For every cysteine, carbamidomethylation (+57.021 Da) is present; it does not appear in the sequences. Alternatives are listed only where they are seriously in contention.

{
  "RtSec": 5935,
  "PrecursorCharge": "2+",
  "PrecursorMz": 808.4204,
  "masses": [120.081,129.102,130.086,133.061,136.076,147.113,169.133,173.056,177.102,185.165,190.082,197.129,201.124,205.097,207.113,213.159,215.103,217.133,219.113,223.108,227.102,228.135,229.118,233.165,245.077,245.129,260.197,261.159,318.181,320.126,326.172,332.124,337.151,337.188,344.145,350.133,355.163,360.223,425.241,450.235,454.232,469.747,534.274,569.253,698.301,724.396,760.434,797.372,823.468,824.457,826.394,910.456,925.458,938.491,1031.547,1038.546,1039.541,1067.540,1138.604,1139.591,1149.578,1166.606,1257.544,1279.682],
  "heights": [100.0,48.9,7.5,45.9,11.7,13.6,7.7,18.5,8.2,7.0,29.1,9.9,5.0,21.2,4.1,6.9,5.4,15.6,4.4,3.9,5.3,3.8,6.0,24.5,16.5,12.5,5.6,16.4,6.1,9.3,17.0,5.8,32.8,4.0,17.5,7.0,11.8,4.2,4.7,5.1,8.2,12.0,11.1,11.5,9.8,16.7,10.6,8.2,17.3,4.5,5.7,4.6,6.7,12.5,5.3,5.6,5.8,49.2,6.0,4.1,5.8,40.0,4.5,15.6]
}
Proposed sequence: AGIKPEQVDEVIFGN (0.99)
PTMs: none; Formula: C72H114N18O24; Monoisotopic mass: 1614.8253 Da; Precursor error: +0.6 ppm; Matched intensity: 72%; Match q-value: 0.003; Specificity: one end was not made by the enzyme; Residues the ladder does not order: A1-Q7
Peaks accounted for: y1 = 133.061; y2 = 190.082; y3 = 337.151; y4 = 450.235; b7 = 724.396; b8 = 823.468; b9 = 938.491; b9(2+) = 469.747; b10 = 1067.540; b10(2+) = 534.274; b11 = 1166.606; b12 = 1279.682; y2-NH3 = 173.056; y3-NH3 = 320.126; b11-NH3 = 1149.578; a10 = 1039.541; a11 = 1138.604; int(FG-CO) = 177.102; int(VI-CO) = 185.165; int(EV-CO) = 201.124; int(FG) = 205.097; int(VI) = 213.159; int(VD) = 215.103; int(PE) = 227.102; int(QV) = 228.135; int(EV) = 229.118; int(IF-CO) = 233.165; int(DE) = 245.077; int(IF) = 261.159; int(IFG) = 318.181; int(VDE) = 344.145; int(PEQ) = 355.163; int(PEQV) = 454.232; int(PEQVD) = 569.253; int(PEQVDE) = 698.301; immonium F = 120.081

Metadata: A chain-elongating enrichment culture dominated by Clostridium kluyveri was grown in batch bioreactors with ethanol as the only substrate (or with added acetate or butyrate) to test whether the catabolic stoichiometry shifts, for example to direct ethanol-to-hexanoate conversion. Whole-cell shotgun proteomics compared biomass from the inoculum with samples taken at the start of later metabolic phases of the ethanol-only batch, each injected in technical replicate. Recorded for this sample: organism: Clostridium kluyveri-dominated enrichment culture; material: cell pellet; medium: mineral medium. Digestion of the proteins employed trypsin. Setup: Q Exactive, HCD.